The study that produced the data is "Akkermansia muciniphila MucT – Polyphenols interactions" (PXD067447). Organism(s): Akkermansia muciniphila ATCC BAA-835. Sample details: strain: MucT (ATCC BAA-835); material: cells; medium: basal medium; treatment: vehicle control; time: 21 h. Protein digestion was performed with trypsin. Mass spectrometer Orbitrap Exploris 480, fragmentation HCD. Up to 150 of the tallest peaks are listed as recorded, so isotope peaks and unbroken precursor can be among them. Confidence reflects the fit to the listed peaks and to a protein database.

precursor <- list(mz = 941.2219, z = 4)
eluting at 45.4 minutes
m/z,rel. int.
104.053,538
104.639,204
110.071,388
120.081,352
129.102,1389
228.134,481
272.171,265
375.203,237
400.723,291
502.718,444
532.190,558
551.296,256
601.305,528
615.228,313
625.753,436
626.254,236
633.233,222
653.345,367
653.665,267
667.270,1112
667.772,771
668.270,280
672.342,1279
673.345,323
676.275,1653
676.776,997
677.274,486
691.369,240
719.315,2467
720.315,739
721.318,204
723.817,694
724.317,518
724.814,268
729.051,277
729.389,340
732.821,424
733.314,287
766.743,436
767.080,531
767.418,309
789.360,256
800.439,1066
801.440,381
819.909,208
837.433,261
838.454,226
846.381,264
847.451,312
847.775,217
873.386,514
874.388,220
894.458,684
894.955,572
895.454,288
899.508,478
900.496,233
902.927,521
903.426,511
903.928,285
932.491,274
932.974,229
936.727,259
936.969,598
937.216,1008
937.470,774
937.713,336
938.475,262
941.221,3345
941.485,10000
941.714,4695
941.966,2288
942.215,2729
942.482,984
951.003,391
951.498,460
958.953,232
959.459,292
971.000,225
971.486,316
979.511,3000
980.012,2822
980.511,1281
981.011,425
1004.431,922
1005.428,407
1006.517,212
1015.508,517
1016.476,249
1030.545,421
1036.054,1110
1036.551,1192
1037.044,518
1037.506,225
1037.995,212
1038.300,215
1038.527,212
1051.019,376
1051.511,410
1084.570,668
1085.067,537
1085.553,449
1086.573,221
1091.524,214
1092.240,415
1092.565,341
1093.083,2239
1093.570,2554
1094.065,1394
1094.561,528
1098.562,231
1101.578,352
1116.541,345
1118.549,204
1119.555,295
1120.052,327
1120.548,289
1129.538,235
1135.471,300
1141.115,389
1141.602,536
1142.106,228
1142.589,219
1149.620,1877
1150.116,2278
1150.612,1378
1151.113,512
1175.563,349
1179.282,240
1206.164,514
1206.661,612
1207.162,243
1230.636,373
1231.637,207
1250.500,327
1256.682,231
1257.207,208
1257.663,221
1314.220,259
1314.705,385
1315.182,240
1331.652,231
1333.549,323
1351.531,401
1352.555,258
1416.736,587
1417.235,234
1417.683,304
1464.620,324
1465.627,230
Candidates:
#1 SGARESMPGMMDTILNLGLNEKSVEAMVKATNNPR, 0.99
Mods: none
Matched intensity: 58%
Bonds covered: 22 of 34
Protein match: Pyruvate, phosphate dikinase (Amuc_1974, B2UNS1)
Position in protein: 109-143
Species: Akkermansia muciniphila
Order taken from the database: S1-M7, P8-G9, E21-K22, S23-V24, T31-N33, P34-R35
Peaks accounted for:
272.171 y2
601.305 y5
672.342 y6
800.439 y7
400.723 y7²⁺
899.508 y8
1030.545 y9
1101.578 y10
551.296 y10²⁺
1230.636 y11
1416.736 y13
837.433 y15²⁺
894.458 y16²⁺
951.003 y17²⁺
979.511 y18²⁺
653.345 y18³⁺
1036.054 y19²⁺
1093.083 y20²⁺
729.051 y20³⁺
1149.620 y21²⁺
766.743 y21³⁺
1206.164 y22²⁺
1256.682 y23²⁺
719.315 b7
873.386 b9
1004.431 b10
502.718 b10²⁺
1135.471 b11
1250.500 b12
625.753 b12²⁺
1351.531 b13
676.275 b13²⁺
1464.620 b14
732.821 b14²⁺
789.360 b15²⁺
846.381 b16²⁺
902.927 b17²⁺
1084.570 y10-NH3
971.000 y18-NH3²⁺
1141.115 y21-NH3²⁺
1333.549 b13-H2O
667.270 b13-H2O²⁺
723.817 b14-H2O²⁺
936.727 parent-H2O⁴⁺
936.969 parent-NH3⁴⁺
941.221 parent⁴⁺
228.134 int LN
532.190 int PGMMD
104.053 imm. M
626.254 b12²⁺ M+1
667.772 b13-H2O²⁺ M+1
668.270 b13-H2O²⁺ M+2
673.345 y6 M+1
676.776 b13²⁺ M+1
677.274 b13²⁺ M+2
720.315 b7 M+1
721.318 b7 M+2
724.317 b14-H2O²⁺ M+1
724.814 b14-H2O²⁺ M+2
729.389 y20³⁺ M+1
767.080 y21³⁺ M+1
767.418 y21³⁺ M+2
801.440 y7 M+1
874.388 b9 M+1
894.955 y16²⁺ M+1
895.454 y16²⁺ M+2
903.426 b17²⁺ M+1
903.928 b17²⁺ M+2
937.216 parent-NH3⁴⁺ M+1
937.470 parent-NH3⁴⁺ M+2
937.713 parent-NH3⁴⁺ M+3
951.498 y17²⁺ M+1
980.012 y18²⁺ M+1
980.511 y18²⁺ M+2
981.011 y18²⁺ M+3
1005.428 b10 M+1
1036.551 y19²⁺ M+1
1037.044 y19²⁺ M+2
1150.116 y21²⁺ M+1
1150.612 y21²⁺ M+2
1151.113 y21²⁺ M+3
1206.661 y22²⁺ M+1
1207.162 y22²⁺ M+2
1231.637 y11 M+1
1465.627 b14 M+1